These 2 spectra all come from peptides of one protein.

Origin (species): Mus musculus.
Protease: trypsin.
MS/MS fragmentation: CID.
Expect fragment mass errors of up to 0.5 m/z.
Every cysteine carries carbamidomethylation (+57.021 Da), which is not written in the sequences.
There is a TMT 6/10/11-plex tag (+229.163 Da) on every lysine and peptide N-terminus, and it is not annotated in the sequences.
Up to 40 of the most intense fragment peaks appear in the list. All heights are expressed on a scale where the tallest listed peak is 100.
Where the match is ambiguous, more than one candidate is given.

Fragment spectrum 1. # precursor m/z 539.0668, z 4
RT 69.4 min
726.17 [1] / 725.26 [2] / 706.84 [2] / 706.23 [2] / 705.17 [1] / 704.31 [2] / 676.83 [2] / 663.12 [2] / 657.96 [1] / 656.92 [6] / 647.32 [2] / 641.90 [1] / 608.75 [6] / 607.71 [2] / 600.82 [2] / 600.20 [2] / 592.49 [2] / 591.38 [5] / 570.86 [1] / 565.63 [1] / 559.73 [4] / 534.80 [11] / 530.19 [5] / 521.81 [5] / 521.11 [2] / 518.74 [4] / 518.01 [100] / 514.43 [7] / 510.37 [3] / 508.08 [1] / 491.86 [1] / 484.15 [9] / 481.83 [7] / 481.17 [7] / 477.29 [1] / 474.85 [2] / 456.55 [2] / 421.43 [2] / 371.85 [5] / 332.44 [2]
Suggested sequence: RQLDTEINLHLNTK
Estimated probability: 0.99
What each peak is: {"371.85": "b4^2+", "484.15": "b10^3+", "514.43": "b2", "656.92": "b9^2+"}

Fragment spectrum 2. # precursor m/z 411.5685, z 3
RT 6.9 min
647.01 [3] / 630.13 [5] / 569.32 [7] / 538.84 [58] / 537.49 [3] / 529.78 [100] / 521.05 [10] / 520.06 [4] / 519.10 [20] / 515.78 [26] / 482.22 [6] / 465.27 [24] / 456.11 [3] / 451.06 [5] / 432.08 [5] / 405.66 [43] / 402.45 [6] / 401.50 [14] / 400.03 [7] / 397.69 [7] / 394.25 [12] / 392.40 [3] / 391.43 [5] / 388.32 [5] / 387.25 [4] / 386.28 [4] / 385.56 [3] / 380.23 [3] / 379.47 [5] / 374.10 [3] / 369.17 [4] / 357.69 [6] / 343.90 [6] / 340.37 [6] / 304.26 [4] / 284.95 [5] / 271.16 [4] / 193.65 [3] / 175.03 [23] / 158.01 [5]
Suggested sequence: RLSQSQER
Estimated probability: 0.99
What each peak is: {"175.03": "y1", "357.69": "b4^2+", "386.28": "b1", "401.50": "b5^2+", "405.66": "precursor-H2O^3+", "432.08": "y3", "465.27": "b6^2+", "519.10": "y4", "520.06": "y4 isotope", "521.05": "b7-H2O^2+ or b7-NH3^2+", "529.78": "b7^2+"}

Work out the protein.
Nucleoprotein TPR (Tpr, F6ZDS4).